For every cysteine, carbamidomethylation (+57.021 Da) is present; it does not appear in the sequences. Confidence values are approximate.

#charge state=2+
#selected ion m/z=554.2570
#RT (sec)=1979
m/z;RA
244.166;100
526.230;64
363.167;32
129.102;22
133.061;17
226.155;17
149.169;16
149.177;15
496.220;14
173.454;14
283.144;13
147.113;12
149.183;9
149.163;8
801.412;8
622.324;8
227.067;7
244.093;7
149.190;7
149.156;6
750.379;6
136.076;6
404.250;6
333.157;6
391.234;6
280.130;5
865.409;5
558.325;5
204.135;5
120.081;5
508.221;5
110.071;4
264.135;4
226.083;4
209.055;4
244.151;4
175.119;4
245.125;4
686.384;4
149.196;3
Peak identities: [(147.113, "y1+"), (204.135, "y2+"), (404.250, "y4+"), (622.324, "y6+"), (750.379, "y8+"), (244.093, "b2+"), (129.102, "y1-H2O+"), (558.325, "y6-CH4SO+"), (686.384, "y8-CH4SO+"), (226.083, "b2-H2O+"), (227.067, "b2-NH3+")]
Peptide matches: {"DQNGAAM(ox)SLGK": "highly likely"}
Modified residues: oxidation on M7; Theoretical neutral mass: 1106.5026 Da; Share of listed intensity explained: 18%; Cleavages seen: 6 of 10; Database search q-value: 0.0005; Protein: Formate acetyltransferase (pflB, D5RDZ7); Protein positions: 256-266; Species: Fusobacterium nucleatum; Order taken from the database: D1-Q2, G4-A5, A6-M7, S8-L9

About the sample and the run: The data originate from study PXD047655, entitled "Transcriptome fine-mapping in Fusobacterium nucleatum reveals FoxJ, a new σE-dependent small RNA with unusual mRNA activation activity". This sample is of Fusobacterium nucleatum subsp. nucleatum ATCC 23726 origin. Conditions of this sample: strain: ATCC 23726; material: cells; genome: NZ_CP028109.1. Enzymatic digestion was performed using trypsin. The mass spectrometer used was Orbitrap Fusion, with HCD as the fragmentation method.